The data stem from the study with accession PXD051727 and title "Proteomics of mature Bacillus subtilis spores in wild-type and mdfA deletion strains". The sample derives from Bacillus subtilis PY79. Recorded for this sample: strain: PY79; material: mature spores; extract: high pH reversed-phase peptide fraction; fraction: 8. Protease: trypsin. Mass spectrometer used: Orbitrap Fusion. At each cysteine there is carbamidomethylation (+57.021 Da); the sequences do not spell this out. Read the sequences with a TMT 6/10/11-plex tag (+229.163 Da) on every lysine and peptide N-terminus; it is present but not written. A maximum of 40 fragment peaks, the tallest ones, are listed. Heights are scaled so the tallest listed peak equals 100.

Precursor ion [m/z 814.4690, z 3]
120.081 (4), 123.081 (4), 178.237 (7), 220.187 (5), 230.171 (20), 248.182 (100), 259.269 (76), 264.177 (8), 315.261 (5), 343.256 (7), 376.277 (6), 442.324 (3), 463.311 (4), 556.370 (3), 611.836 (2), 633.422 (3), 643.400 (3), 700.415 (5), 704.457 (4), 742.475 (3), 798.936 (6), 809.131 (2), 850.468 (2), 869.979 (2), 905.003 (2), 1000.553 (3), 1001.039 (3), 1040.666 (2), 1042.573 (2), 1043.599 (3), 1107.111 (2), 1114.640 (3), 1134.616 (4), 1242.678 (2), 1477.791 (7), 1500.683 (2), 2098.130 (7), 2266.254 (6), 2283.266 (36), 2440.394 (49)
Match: unassigned